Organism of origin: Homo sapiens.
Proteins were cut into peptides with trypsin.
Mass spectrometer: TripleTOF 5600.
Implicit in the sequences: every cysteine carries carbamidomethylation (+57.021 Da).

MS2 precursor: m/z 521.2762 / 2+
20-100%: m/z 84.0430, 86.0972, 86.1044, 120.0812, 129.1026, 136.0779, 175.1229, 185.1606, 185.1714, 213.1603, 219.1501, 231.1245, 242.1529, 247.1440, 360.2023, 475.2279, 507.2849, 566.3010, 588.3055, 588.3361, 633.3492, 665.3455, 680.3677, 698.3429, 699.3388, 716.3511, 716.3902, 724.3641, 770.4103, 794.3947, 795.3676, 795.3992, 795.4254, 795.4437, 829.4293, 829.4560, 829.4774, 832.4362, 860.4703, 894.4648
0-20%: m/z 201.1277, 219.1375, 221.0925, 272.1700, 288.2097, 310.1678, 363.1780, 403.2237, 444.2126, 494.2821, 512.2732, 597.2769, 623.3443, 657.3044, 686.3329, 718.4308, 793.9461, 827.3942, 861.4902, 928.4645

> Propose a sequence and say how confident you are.
FVAASYDIR 0.90

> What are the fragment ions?
86.0972 [immonium L/I], 120.0812 [immonium F], 136.0779 [immonium Y], 219.1501 [a2], 247.1440 [b2], 403.2237 [y3], 512.2732 [precursor-H2O²⁺], 566.3010 [y4], 724.3641 [y6], 795.3992 [y7], 894.4648 [y8]

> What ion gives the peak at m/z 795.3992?
At m/z 795.3992 the ion is y7, which denotes the last 7 residues (AASYDIR), charge 1+.

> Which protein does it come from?
Meckelin (TMEM67, Q5HYA8), residues 332 to 340.

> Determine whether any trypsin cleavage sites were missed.
It has none.

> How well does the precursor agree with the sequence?
+8.4 ppm, based on a calculated m/z of 521.2718.